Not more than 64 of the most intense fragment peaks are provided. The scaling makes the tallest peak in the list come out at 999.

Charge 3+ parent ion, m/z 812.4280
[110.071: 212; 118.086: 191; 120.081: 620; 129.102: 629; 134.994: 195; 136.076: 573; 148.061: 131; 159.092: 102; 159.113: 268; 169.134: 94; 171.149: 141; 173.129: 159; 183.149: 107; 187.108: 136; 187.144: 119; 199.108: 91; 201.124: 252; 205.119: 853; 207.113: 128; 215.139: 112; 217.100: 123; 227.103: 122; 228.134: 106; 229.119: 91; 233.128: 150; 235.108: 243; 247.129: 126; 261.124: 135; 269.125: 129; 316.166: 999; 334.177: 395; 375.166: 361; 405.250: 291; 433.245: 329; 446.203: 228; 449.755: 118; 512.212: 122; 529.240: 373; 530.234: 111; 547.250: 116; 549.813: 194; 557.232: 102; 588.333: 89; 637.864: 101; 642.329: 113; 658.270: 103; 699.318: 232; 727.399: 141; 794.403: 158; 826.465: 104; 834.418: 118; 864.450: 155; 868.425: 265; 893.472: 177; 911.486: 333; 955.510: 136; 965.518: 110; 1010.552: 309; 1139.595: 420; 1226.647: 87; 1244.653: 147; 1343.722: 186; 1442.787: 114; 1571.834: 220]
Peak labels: 118.086 is y1 +V; 205.119 is y2 +S; 864.450 is y8; 235.108 is b2 +FS; 334.177 is b3 +V; 433.245 is b4 +V; 1244.653 is b12; 1343.722 is b13 +V; 1442.787 is b14 +V; 1571.834 is b15 +E; 187.108 is y2-H2O; 217.100 is b2-H2O; 316.166 is b3-H2O; 1226.647 is b12-H2O; 207.113 is a2; 405.250 is a4; 173.129 is TV-CO internal; 187.144 is TL-CO internal; 199.108 is EP-CO internal; 201.124 is TV internal; 215.139 is TL internal; 227.103 is EP internal; 229.119 is VE internal; 233.128 is PY-CO internal; 261.124 is PY internal; 375.166 is PYN internal; 446.203 is PYNA internal; 547.250 is PYNAT internal; 120.081 is imm(F); 136.076 is imm(Y)
Top hit: FSVVPSPKVSDTVVEPYNATLSV [90%]
PTMs: none
Formula: C111H175N25O36
Theoretical neutral mass: 2434.2632 Da
Matched intensity: 56%
Backbone bonds with an ion: 9 of 22
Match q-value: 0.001
Measured neutral mass: 2434.262 Da
Order taken from the database: F1-S2, P5-T12, P16-L21

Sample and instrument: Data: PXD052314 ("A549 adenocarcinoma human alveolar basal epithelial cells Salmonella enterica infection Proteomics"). The study covers Escherichia coli and Homo sapiens. The sample: strain: A549; material: cells. These are peptides measured without any protease digest. Measured on Orbitrap Exploris 480 (HCD).